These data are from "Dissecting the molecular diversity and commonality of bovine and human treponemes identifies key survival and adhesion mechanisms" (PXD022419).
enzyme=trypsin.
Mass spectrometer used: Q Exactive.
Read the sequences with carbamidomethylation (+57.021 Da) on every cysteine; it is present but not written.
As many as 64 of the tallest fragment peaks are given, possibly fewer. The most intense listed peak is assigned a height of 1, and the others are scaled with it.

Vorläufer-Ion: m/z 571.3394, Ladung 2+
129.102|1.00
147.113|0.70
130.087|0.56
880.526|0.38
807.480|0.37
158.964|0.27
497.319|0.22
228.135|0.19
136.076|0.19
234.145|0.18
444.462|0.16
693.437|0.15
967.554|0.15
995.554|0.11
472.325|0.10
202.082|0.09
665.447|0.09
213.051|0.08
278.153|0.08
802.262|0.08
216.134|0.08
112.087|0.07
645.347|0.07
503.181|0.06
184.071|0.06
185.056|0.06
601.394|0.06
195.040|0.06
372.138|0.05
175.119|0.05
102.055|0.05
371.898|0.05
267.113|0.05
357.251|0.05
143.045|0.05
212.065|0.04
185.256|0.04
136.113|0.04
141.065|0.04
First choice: AGVIRPVNTSK (99%)
PTMs: none; Calculated mass: 1140.6615 Da; Explained intensity: 61%; Cleavages seen: 6 of 10; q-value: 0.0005; Measured neutral mass: 1140.664 Da
Fragment matches: 112.087 -> R-NH3 immonium, 129.102 -> y1-H2O, 130.087 -> y1-NH3, 147.113 -> y1, 216.134 -> y2-H2O, 228.135 -> b3, 234.145 -> y2, 497.319 -> b5, 645.347 -> y6, 665.447 -> a7, 693.437 -> b7, 807.480 -> b8, 995.554 -> b10